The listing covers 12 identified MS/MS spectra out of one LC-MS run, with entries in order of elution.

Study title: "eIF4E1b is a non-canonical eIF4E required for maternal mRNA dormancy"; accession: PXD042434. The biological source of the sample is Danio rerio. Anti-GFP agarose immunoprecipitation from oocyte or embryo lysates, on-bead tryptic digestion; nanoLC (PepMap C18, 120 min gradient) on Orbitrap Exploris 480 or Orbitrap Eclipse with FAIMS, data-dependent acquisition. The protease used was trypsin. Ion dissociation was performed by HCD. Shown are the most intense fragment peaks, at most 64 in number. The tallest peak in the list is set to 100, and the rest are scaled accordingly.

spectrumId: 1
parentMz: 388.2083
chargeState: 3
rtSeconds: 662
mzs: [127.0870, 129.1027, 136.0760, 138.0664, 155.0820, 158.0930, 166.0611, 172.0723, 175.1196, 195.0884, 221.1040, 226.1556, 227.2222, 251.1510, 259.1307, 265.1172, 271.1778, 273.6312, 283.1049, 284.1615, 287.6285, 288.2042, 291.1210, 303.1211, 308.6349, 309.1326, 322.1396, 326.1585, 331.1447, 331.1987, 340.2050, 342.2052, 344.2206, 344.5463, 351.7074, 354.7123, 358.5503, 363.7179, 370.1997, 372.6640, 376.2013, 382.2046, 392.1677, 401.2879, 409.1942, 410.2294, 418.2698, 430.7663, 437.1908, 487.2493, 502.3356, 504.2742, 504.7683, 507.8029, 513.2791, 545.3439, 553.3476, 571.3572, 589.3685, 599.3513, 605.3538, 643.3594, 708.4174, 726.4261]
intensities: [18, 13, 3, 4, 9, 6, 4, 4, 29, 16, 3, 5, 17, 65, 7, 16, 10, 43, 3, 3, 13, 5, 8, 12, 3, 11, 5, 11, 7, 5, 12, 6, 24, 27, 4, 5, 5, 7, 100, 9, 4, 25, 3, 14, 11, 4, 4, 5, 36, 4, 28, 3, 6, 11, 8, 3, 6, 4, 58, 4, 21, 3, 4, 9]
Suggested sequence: HGNQHSTLIR (prob. 0.99)
Fragment annotation:
- y1-NH3, 158.0930
- y1, 175.1196
- b2, 195.0884
- y2-NH3, 271.1778
- b5++, 287.6285
- y2, 288.2042
- b3-H2O, 291.1210
- b3, 309.1326
- b6-H2O++, 322.1396
- b6++, 331.1447
- y6-H2O++, 354.7123
- y6++, 363.7179
- b7-H2O++, 372.6640
- precursor-H2O+++, 382.2046
- y3, 401.2879
- a4, 409.1942
- b4, 437.1908
- y4, 502.3356
- y9-H2O++, 504.2742
- y9-NH3++, 504.7683
- y9++, 513.2791
- y5-H2O, 571.3572
- y5, 589.3685
- y6-H2O, 708.4174
- y6, 726.4261

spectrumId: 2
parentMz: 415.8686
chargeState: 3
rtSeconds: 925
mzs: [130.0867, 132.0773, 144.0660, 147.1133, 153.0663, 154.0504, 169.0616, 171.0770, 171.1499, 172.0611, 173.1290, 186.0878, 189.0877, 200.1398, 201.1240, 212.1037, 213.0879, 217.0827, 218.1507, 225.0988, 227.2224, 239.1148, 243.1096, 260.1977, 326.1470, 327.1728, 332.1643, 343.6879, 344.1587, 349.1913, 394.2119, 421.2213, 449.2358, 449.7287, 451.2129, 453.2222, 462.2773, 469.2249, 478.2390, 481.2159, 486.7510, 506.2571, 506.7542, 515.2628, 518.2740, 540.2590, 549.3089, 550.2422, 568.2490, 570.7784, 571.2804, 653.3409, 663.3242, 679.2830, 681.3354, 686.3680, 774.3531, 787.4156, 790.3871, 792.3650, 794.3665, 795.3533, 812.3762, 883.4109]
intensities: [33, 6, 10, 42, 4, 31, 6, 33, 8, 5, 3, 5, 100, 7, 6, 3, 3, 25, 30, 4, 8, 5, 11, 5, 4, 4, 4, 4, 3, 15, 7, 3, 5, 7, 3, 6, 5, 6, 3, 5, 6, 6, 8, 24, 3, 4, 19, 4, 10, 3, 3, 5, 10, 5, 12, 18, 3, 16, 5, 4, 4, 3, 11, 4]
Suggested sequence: SEGGQTHSIMAK (prob. 0.99)
Fragment annotation:
- y1-NH3, 130.0867
- y1, 147.1133
- GQ internal, 186.0878
- a2, 189.0877
- y2-H2O, 200.1398
- y2-NH3, 201.1240
- b2, 217.0827
- y2, 218.1507
- HS internal, 225.0988
- TH internal, 239.1148
- GGQ internal, 243.1096
- THS internal, 326.1470
- y3-NH3, 332.1643
- y6++, 343.6879
- GGQT internal, 344.1587
- y3, 349.1913
- y7++, 394.2119
- y8-H2O++, 449.2358
- y8-NH3++, 449.7287
- y4, 462.2773
- HSIM internal, 469.2249
- y9-NH3++, 478.2390
- y9++, 486.7510
- y10-H2O++, 506.2571
- y10-NH3++, 506.7542
- y10++, 515.2628
- y5, 549.3089
- b11++, 550.2422
- y11-H2O++, 570.7784
- y11-H2O++ M+1, 571.2804
- b7-H2O, 679.2830
- y6, 686.3680
- y7, 787.4156

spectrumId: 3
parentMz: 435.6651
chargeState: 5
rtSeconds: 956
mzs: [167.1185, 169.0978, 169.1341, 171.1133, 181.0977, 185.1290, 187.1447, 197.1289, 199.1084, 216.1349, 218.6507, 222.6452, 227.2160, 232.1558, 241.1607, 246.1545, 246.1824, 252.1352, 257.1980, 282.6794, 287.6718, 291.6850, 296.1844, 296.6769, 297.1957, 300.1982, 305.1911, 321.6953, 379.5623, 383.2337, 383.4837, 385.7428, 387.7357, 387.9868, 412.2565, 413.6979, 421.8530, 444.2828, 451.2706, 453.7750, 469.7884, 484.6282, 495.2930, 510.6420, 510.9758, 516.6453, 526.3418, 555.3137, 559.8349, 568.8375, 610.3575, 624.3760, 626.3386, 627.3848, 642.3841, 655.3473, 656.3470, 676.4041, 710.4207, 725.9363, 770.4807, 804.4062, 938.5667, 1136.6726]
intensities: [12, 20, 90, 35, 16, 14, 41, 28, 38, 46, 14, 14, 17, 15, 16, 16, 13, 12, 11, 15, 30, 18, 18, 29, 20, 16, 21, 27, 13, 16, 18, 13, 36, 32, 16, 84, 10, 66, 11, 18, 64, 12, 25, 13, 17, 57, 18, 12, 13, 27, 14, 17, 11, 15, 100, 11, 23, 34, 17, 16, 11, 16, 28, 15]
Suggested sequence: KKPATTPVSKPTPAKPTPTVK (prob. 0.99)
Fragment annotation:
- PA internal, 169.0978
- PV-CO internal, 169.1341
- TP-CO internal, 171.1133
- TP-H2O internal, 181.0977
- PV internal, 197.1289
- TP internal, 199.1084
- SK internal, 216.1349
- y4++, 222.6452
- y2, 246.1824
- b2, 257.1980
- KPA internal, 297.1957
- b6-H2O++, 305.1911
- y6++, 321.6953
- y11+++, 379.5623
- y7++, 385.7428
- b8++, 412.2565
- y4, 444.2828
- y13+++, 451.2706
- y9++, 469.7884
- PTPAK internal, 495.2930
- y15+++, 516.6453
- b5, 526.3418
- b11-NH3++, 559.8349
- y11++, 568.8375
- b6-NH3, 610.3575
- y6-H2O, 624.3760
- b6, 627.3848
- y6, 642.3841
- y13++, 676.4041
- y14++, 725.9363
- y7, 770.4807
- y9, 938.5667
- y11, 1136.6726

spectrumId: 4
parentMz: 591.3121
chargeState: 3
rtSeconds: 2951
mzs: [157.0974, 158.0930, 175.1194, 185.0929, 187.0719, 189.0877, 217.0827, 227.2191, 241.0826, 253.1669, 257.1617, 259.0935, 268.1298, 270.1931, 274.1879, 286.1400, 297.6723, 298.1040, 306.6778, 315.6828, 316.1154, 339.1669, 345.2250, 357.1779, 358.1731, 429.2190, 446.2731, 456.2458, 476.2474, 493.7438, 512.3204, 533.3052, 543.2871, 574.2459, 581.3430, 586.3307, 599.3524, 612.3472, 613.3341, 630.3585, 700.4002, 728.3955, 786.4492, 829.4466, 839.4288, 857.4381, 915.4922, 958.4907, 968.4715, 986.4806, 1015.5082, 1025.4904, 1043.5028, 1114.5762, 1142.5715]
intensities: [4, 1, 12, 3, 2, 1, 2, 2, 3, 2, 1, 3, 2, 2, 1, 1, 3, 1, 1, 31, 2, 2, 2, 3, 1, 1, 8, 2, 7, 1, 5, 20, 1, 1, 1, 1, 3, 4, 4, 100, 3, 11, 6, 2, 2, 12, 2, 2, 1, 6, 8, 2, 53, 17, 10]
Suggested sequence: IRLESEEEGVPSTAVR (prob. 0.99)
Fragment annotation:
- GV internal, 157.0974
- y1-NH3, 158.0930
- y1, 175.1194
- PS internal, 185.0929
- EG internal, 187.0719
- ST internal, 189.0877
- ES internal, 217.0827
- EE-H2O internal, 241.0826
- b2-NH3, 253.1669
- y2-NH3, 257.1617
- EE internal, 259.0935
- EGV-H2O internal, 268.1298
- b2, 270.1931
- y2, 274.1879
- EGV internal, 286.1400
- EEG-H2O internal, 298.1040
- y6-H2O++, 306.6778
- y6++, 315.6828
- EEG internal, 316.1154
- y3, 345.2250
- PSTA internal, 357.1779
- b7++, 429.2190
- y4, 446.2731
- PSTAV internal, 456.2458
- b8++, 493.7438
- b4, 512.3204
- y5, 533.3052
- b5-H2O, 581.3430
- b5, 599.3524
- y6-H2O, 612.3472
- y6-NH3, 613.3341
- y6, 630.3585
- a6, 700.4002
- b6, 728.3955
- y8, 786.4492
- a7, 829.4466
- b7-H2O, 839.4288
- b7, 857.4381
- y9, 915.4922
- a8, 958.4907
- b8-H2O, 968.4715
- b8, 986.4806
- a9, 1015.5082
- b9-H2O, 1025.4904
- b9, 1043.5028
- a10, 1114.5762
- b10, 1142.5715

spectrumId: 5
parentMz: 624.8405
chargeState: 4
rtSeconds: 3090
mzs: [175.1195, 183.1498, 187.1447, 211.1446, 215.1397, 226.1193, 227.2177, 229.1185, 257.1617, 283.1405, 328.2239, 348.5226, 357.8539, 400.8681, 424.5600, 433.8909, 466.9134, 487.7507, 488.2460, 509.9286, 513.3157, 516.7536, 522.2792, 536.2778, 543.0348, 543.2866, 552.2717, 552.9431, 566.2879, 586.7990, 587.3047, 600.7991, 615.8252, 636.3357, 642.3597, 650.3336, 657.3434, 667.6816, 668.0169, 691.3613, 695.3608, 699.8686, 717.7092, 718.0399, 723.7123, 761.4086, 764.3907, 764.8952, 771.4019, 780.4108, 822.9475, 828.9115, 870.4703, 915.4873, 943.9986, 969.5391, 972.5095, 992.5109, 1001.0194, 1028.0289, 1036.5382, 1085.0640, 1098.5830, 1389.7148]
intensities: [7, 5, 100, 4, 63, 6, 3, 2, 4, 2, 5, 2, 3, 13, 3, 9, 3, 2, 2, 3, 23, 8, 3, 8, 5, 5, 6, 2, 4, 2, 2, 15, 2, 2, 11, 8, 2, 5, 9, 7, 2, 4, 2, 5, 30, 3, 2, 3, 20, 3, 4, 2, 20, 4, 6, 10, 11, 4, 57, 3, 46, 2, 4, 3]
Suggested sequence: TILPAGGGGQVRPGHEVVEEPIQR (prob. 0.99)
Fragment annotation:
- y1, 175.1195
- LP-CO internal, 183.1498
- a2, 187.1447
- LP internal, 211.1446
- b2, 215.1397
- PAG internal, 226.1193
- EV internal, 229.1185
- y4++, 257.1617
- PAGG internal, 283.1405
- b3, 328.2239
- y4, 513.3157
- y21++++, 543.0348
- y21++++ M+1, 543.2866
- y5, 642.3597
- y19+++, 667.6816
- y19+++ M+1, 668.0169
- y20+++, 691.3613
- y12++, 695.3608
- y21+++, 723.7123
- y22+++, 761.4086
- y13-NH3++, 764.8952
- y6, 771.4019
- y14++, 822.9475
- y7, 870.4703
- y16++, 915.4873
- y17++, 943.9986
- y8, 969.5391
- y18++, 972.5095
- b20++, 992.5109
- y19++, 1001.0194
- y20-NH3++, 1028.0289
- y20++, 1036.5382
- y21++, 1085.0640
- y9, 1098.5830
- y12, 1389.7148

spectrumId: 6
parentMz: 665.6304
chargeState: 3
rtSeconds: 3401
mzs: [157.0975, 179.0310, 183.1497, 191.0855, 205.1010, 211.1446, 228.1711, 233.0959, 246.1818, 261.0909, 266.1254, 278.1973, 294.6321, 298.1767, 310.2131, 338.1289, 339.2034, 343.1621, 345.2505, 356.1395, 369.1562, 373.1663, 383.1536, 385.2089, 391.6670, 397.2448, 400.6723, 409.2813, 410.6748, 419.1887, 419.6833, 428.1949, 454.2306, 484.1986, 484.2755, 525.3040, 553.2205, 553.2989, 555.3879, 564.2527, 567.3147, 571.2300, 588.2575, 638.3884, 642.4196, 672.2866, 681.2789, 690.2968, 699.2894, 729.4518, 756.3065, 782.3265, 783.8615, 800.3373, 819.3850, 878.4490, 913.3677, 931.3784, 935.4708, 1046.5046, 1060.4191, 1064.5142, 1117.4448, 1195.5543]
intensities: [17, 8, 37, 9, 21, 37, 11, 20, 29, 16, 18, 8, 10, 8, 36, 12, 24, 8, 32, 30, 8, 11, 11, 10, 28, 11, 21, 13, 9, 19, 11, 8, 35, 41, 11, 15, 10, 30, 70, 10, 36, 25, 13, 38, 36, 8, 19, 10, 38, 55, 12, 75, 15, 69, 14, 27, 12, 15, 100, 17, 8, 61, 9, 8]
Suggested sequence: SMHQSQTMEGC[+45.9877]SSPIVVK (prob. 0.90)
Fragment annotation:
- PI-CO internal, 183.1497
- a2, 191.0855
- TM-CO internal, 205.1010
- PI internal, 211.1446
- y2-H2O, 228.1711
- TM internal, 233.0959
- y2, 246.1818
- ME internal, 261.0909
- HQ internal, 266.1254
- y5++, 278.1973
- SPI internal, 298.1767
- PIV internal, 310.2131
- b3-H2O, 338.1289
- y3, 345.2505
- b3, 356.1395
- SSPI internal, 385.2089
- b7-H2O++, 391.6670
- SPIV internal, 397.2448
- b7++, 400.6723
- PIVV internal, 409.2813
- b4, 484.1986
- b5-H2O, 553.2205
- y5, 555.3879
- b5, 571.2300
- y6, 642.4196
- b6-H2O, 681.2789
- b6, 699.2894
- y7, 729.4518
- b7-H2O, 782.3265
- b7, 800.3373
- y8, 878.4490
- b8-H2O, 913.3677
- b8, 931.3784
- y9, 935.4708
- y10-H2O, 1046.5046
- b9, 1060.4191
- y10, 1064.5142
- b10, 1117.4448
- y11, 1195.5543

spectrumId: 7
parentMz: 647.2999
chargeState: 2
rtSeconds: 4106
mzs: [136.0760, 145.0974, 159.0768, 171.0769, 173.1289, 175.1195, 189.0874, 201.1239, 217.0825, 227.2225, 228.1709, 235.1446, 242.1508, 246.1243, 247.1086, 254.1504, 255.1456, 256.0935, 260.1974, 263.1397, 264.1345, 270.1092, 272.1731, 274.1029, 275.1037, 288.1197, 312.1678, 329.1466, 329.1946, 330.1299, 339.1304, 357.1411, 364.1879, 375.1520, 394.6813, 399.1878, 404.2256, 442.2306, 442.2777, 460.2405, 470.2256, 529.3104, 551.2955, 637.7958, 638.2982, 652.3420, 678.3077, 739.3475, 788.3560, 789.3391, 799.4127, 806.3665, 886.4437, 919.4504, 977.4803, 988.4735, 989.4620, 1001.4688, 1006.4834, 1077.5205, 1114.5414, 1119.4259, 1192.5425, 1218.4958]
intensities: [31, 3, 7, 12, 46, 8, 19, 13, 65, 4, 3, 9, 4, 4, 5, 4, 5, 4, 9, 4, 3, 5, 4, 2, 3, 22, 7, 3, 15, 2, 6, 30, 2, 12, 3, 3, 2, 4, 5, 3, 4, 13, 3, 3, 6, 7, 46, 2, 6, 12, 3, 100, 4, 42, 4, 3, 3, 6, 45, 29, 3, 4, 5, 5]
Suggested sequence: TDASIQC[+45.9877]SLGPR (prob. 0.90)
Fragment annotation:
- AS internal, 159.0768
- SI-CO internal, 173.1289
- y1, 175.1195
- a2, 189.0874
- SI internal, 201.1239
- b2, 217.0825
- IQ internal, 242.1508
- y2-NH3, 255.1456
- DAS-H2O internal, 256.0935
- b3-H2O, 270.1092
- y2, 272.1731
- DAS internal, 274.1029
- b3, 288.1197
- y3-NH3, 312.1678
- y3, 329.1946
- b4-H2O, 357.1411
- b4, 375.1520
- y7-H2O++, 394.6813
- y4, 442.2777
- b5-H2O, 470.2256
- y5, 529.3104
- precursor-H2O++, 638.2982
- y6, 678.3077
- y7-H2O, 788.3560
- y7-NH3, 789.3391
- y7, 806.3665
- y8, 919.4504
- y9-H2O, 988.4735
- y9-NH3, 989.4620
- y9, 1006.4834
- y10, 1077.5205
- y11, 1192.5425
Likely co-fragmented peptide: QYDSFTFSAAR, 2+, precursor 646.80. Ions: y4 404.2256, y5 551.2955, y6 652.3420, y7 799.4127, y8 886.4437, y9 1001.4688

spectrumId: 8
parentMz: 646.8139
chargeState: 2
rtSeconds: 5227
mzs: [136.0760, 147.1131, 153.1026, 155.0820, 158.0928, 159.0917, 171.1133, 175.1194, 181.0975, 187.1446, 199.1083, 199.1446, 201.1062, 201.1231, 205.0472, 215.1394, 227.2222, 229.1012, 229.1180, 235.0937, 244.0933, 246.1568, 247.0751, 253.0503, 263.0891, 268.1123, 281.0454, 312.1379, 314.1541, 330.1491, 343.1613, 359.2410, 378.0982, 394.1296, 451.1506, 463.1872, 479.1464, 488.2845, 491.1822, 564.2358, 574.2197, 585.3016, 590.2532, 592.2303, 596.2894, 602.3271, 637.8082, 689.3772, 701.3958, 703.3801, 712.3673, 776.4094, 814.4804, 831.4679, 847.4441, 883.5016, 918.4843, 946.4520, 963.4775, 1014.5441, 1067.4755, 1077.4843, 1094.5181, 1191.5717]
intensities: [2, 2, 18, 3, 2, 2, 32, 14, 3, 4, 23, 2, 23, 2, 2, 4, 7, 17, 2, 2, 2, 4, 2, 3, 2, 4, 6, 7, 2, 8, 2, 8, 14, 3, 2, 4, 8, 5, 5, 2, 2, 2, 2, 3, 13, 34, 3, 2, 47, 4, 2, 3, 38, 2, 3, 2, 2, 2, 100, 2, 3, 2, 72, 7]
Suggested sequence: TPMC[+45.9877]LVNELAR (prob. 0.90)
Fragment annotation:
- y1-NH3, 158.0928
- a2, 171.1133
- y1, 175.1194
- b2-H2O, 181.0975
- b2, 199.1083
- PM-CO internal, 201.1062
- PM internal, 229.1012
- C[+45.9877]L-CO internal, 235.0937
- NE internal, 244.0933
- y2, 246.1568
- MC[+45.9877]-CO internal, 253.0503
- C[+45.9877]L internal, 263.0891
- MC[+45.9877] internal, 281.0454
- b3-H2O, 312.1379
- b3, 330.1491
- VNE internal, 343.1613
- y3, 359.2410
- PMC[+45.9877] internal, 378.0982
- MC[+45.9877]L internal, 394.1296
- a4, 451.1506
- b4, 479.1464
- y4, 488.2845
- PMC[+45.9877]L internal, 491.1822
- a5, 564.2358
- b5-H2O, 574.2197
- y5-NH3, 585.3016
- PMC[+45.9877]LV internal, 590.2532
- b5, 592.2303
- y10++, 596.2894
- y5, 602.3271
- precursor-H2O++, 637.8082
- y6, 701.3958
- y7, 814.4804
- y8-NH3, 946.4520
- y8, 963.4775
- y9-NH3, 1077.4843
- y9, 1094.5181
- y10, 1191.5717

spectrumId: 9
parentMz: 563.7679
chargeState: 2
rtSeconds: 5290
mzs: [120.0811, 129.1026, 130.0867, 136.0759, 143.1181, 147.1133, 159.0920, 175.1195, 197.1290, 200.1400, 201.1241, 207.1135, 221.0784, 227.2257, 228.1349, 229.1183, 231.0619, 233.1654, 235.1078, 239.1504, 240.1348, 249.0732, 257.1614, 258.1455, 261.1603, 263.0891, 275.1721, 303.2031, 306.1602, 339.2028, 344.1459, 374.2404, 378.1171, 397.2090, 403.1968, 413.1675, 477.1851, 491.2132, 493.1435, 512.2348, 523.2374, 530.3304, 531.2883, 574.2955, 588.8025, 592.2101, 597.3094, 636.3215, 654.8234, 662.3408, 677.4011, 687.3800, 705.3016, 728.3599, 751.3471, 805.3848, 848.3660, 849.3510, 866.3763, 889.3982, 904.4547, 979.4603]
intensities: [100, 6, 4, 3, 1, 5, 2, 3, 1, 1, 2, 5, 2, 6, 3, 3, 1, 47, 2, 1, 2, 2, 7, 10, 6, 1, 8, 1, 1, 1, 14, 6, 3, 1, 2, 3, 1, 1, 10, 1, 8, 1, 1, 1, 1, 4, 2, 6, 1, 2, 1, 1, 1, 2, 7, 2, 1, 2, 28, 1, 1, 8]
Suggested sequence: FLDDLC[+45.9877]VQK (prob. 0.90)
Fragment annotation:
- imm. F, 120.0811
- y1-H2O, 129.1026
- y1-NH3, 130.0867
- y1, 147.1133
- VQ-CO internal, 200.1400
- LD-CO internal, 201.1241
- C[+45.9877]V-CO internal, 221.0784
- VQ internal, 228.1349
- LD internal, 229.1183
- DD internal, 231.0619
- a2, 233.1654
- C[+45.9877]V internal, 249.0732
- y2-H2O, 257.1614
- y2-NH3, 258.1455
- b2, 261.1603
- LC[+45.9877] internal, 263.0891
- y2, 275.1721
- LDD internal, 344.1459
- y3, 374.2404
- DLC[+45.9877] internal, 378.1171
- DLC[+45.9877]V internal, 477.1851
- b4, 491.2132
- DDLC[+45.9877] internal, 493.1435
- y4, 523.2374
- y5, 636.3215
- y6, 751.3471
- y7-H2O, 848.3660
- y7-NH3, 849.3510
- y7, 866.3763
- y8, 979.4603

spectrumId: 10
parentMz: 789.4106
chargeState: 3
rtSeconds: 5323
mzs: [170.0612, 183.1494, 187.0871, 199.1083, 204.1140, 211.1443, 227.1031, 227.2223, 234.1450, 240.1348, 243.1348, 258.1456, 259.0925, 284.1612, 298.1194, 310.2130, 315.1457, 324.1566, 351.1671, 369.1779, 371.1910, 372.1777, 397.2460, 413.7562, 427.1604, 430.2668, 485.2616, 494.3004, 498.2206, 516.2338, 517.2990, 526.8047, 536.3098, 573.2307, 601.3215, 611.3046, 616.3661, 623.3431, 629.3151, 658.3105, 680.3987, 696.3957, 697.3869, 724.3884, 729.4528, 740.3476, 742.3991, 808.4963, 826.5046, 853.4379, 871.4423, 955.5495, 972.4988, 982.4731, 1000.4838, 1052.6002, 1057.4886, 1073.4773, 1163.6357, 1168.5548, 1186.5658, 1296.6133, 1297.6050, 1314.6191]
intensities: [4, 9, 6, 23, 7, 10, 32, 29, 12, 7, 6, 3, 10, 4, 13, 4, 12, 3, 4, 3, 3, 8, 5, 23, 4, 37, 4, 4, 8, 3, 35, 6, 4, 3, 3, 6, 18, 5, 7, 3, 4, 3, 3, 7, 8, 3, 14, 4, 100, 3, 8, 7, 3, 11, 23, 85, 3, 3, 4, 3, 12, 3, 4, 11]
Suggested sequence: EKEELIEEWQPEPLVSPVSK (prob. 0.99)
Fragment annotation:
- PL-CO internal, 183.1494
- PE-CO internal, 199.1083
- PL internal, 211.1443
- PE internal, 227.1031
- y2, 234.1450
- b2-H2O, 240.1348
- EL internal, 243.1348
- b2, 258.1456
- EE internal, 259.0925
- VSP internal, 284.1612
- PLV internal, 310.2130
- WQ internal, 315.1457
- PEP internal, 324.1566
- b3-H2O, 369.1779
- SPVS internal, 371.1910
- EEL internal, 372.1777
- PLVS internal, 397.2460
- y8++, 413.7562
- y4, 430.2668
- EELI internal, 485.2616
- PLVSP internal, 494.3004
- b4-H2O, 498.2206
- b4, 516.2338
- y5, 517.2990
- y10++, 526.8047
- PEPLV internal, 536.3098
- EEWQ internal, 573.2307
- a5, 601.3215
- b5-H2O, 611.3046
- y6, 616.3661
- PEPLVS internal, 623.3431
- b5, 629.3151
- b6-H2O, 724.3884
- y7, 729.4528
- b6, 742.3991
- y8-H2O, 808.4963
- y8, 826.5046
- b7-H2O, 853.4379
- b7, 871.4423
- y9, 955.5495
- b8-H2O, 982.4731
- b8, 1000.4838
- y10, 1052.6002
- y11-NH3, 1163.6357
- b9-H2O, 1168.5548
- b9, 1186.5658
- b10-H2O, 1296.6133
- b10-NH3, 1297.6050
- b10, 1314.6191

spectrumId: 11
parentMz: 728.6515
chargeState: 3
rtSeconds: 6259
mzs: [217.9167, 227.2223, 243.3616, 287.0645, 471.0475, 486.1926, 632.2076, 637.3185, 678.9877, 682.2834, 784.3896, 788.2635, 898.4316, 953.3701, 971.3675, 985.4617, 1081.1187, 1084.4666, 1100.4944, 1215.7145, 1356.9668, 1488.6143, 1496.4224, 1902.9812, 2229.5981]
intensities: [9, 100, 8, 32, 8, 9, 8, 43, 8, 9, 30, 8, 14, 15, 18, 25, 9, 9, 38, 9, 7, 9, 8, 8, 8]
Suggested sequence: C[+45.9877]HPLGQSDSIDSNFC[+45.9877]SLLR (prob. 0.90)
Fragment annotation:
- b2, 287.0645
- b9++, 486.1926
- y5, 637.3185
- y18+++, 678.9877
- b6, 682.2834
- y6, 784.3896
- y7, 898.4316
- b9-H2O, 953.3701
- b9, 971.3675
- y8, 985.4617
- b10, 1084.4666
- y9, 1100.4944

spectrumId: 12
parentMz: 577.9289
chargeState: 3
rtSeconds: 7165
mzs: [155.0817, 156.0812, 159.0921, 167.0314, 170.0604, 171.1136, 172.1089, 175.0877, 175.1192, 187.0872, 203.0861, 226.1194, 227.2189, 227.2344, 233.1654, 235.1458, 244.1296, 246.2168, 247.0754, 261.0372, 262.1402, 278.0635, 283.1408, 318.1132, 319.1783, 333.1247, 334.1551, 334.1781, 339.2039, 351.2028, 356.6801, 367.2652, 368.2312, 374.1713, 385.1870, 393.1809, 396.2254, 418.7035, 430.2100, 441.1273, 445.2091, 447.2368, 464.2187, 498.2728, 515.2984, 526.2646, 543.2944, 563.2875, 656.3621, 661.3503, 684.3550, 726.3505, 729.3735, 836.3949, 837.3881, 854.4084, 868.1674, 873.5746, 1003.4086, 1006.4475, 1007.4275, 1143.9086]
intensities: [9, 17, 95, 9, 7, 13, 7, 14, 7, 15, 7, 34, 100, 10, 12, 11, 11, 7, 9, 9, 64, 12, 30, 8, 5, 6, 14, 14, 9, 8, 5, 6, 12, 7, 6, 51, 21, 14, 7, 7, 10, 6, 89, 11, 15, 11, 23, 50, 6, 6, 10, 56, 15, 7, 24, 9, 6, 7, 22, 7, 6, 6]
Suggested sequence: GPQLFWC[+45.9877]QYVAMDK (prob. 0.90)
Fragment annotation:
- b2, 155.0817
- imm. W, 159.0921
- VA internal, 171.1136
- AM internal, 203.0861
- PQ internal, 226.1194
- y2-H2O, 244.1296
- MD internal, 247.0754
- y2, 262.1402
- C[+45.9877]Q internal, 278.0635
- b3, 283.1408
- AMD internal, 318.1132
- FW internal, 334.1551
- YVA internal, 334.1781
- PQL internal, 339.2039
- a4, 368.2312
- y3, 393.1809
- b4, 396.2254
- y7-H2O++, 418.7035
- C[+45.9877]QY internal, 441.1273
- LFW internal, 447.2368
- y4, 464.2187
- a5, 515.2984
- b5-NH3, 526.2646
- b5, 543.2944
- y5, 563.2875
- y6, 726.3505
- b6, 729.3735
- y7-H2O, 836.3949
- y7-NH3, 837.3881
- y7, 854.4084
- y8, 1003.4086